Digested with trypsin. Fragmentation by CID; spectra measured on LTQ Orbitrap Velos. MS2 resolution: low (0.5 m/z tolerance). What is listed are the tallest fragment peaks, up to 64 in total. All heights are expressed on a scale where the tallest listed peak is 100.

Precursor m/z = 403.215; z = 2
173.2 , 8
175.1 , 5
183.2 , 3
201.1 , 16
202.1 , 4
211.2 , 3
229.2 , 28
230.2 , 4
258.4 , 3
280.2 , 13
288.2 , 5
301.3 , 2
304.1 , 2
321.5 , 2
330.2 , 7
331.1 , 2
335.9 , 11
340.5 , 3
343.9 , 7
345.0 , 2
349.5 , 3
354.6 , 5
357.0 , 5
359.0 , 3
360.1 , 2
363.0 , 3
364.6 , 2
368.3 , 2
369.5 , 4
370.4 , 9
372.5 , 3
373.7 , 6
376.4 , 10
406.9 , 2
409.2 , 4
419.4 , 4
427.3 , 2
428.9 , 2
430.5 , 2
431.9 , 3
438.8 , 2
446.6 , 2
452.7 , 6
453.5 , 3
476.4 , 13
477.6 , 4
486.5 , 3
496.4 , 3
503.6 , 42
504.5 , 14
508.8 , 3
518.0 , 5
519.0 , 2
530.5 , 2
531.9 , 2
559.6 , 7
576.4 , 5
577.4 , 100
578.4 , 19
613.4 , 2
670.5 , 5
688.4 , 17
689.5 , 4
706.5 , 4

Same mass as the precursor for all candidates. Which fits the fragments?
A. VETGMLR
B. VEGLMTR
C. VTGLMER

Option A.

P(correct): 99%
Peak labels: y1 at 175.1 | y2 at 288.2 | y3 at 419.4 | y4 at 476.4 | y5 at 577.4 | y6 at 706.5 | b2 at 229.2 | b3 at 330.2 | y5-H2O²⁺ at 280.2 | y6-H2O at 688.4 | b2-H2O at 211.2 | b6-H2O at 613.4 | a2 at 201.1 | y5+i at 578.4 | y6-H2O+i at 689.5